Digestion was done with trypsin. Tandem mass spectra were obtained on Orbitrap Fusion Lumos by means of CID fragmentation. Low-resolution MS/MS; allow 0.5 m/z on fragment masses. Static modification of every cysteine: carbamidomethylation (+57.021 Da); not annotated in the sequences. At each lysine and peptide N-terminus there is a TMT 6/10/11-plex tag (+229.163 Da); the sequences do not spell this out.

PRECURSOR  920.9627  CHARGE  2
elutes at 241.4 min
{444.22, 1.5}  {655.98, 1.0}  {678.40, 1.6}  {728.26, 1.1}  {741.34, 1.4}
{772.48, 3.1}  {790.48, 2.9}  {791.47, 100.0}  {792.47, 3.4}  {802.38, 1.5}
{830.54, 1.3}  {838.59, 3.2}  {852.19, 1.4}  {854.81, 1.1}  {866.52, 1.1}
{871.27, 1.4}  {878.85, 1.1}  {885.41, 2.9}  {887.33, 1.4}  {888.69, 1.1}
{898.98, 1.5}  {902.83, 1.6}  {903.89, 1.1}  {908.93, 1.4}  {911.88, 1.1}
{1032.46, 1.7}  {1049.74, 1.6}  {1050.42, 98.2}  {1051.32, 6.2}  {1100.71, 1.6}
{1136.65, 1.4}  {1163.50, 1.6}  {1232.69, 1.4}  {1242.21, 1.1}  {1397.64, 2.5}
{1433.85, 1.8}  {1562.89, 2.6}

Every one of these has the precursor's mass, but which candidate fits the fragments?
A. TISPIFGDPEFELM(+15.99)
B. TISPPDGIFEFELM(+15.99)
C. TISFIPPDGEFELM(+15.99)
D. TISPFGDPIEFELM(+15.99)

C, sequence TISFIPPDGEFELM(+15.99).

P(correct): 99%
Matched peaks: 791.47: b5; 1050.42: y9; 1051.32: y9 iso1; 792.47: b5 iso1; 1562.89: b12; 1397.64: y12; 741.34: y6